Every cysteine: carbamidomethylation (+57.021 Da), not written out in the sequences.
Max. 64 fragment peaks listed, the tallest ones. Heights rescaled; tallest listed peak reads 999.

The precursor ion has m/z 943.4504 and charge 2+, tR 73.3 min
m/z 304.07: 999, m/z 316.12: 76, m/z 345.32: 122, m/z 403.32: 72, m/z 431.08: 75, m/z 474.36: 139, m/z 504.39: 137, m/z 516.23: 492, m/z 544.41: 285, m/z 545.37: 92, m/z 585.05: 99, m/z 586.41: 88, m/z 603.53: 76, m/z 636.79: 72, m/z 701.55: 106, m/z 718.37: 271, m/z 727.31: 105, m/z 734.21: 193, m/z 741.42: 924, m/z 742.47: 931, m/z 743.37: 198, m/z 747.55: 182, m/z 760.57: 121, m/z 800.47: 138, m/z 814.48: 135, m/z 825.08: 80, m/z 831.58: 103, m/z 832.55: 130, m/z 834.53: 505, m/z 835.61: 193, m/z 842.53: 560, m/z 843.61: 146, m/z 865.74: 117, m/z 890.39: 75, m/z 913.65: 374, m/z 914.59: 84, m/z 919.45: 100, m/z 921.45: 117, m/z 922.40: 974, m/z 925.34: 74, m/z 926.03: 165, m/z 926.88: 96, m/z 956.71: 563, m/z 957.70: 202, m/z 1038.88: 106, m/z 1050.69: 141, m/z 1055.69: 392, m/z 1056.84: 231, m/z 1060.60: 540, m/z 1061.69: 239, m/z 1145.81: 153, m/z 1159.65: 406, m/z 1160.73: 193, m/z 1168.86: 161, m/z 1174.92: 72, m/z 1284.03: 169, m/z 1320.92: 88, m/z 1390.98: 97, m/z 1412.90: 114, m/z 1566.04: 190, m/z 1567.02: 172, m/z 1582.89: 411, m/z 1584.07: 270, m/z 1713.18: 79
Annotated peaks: 304.07 (y2); 742.47 (y13(2+)); 741.42 (y6); 956.71 (y8); 842.53 (y7); 516.23 (y4); 1582.89 (b14); 1055.69 (y9); 718.37 (b6); 1584.07 (b14+i); 1056.84 (y9+i); 957.70 (y8+i); 1168.86 (y10); 1145.81 (b10); 843.61 (y7+i); 474.36 (b4); 1412.90 (y12); 831.58 (b7); 585.05 (y10(2+)); 603.53 (b5); 403.32 (b3)
Peptide call: [Carbamyl]-MLDAEDIVNTPKPDER 0.80
Measured neutral mass: 1884.886 Da

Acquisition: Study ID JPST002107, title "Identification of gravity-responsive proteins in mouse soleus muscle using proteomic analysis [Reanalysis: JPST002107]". Sample species: Mus musculus. Cleavage enzyme: trypsin. Instrument: LTQ Orbitrap Elite (fragmentation by CID). Fragment tolerance: 0.5 m/z.